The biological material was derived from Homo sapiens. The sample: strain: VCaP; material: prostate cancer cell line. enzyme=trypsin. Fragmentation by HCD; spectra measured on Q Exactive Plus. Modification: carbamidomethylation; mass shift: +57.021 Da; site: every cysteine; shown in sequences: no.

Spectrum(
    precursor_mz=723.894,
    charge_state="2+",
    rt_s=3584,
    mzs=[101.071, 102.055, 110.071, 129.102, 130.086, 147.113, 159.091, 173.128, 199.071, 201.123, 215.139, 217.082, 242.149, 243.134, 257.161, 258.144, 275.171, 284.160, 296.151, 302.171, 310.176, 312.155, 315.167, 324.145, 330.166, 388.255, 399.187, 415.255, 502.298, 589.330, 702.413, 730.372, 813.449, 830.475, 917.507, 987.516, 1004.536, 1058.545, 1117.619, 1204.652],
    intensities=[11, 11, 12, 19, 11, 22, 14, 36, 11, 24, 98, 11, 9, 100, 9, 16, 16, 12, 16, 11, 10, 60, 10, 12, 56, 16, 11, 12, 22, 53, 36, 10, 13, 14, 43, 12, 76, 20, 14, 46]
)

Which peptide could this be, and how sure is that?
IESLSSQLSNLQK [very high, 99%]

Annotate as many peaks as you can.
imm. Q 101.071 | imm. E 102.055 | y1-H2O 129.102 | y1-NH3 130.086 | y1 147.113 | internal SL-CO 173.128 | internal ES-H2O 199.071 | internal SL 201.123 | a2 215.139 | internal ES 217.082 | internal QL 242.149 | b2 243.134 | y2-H2O 257.161 | y2-NH3 258.144 | y2 275.171 | a3 302.171 | b3-H2O 312.155 | internal LSN 315.167 | b3 330.166 | y3 388.255 | y4 502.298 | y5 589.330 | y6 702.413 | y7-NH3 813.449 | y7 830.475 | y8 917.507 | y9-NH3 987.516 | y9 1004.536 | y10 1117.619 | y11 1204.652

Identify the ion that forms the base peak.
m/z 243.134 = b2; the first 2 residues (IE), charge 1+.

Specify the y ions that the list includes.
y1, y2, y3, y4, y5, y6, y7, y8, y9, y10 and y11.

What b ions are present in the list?
b2 and b3.

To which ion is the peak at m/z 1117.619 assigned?
m/z 1117.619, ion y10, the last 10 residues (LSSQLSNLQK), charge 1+.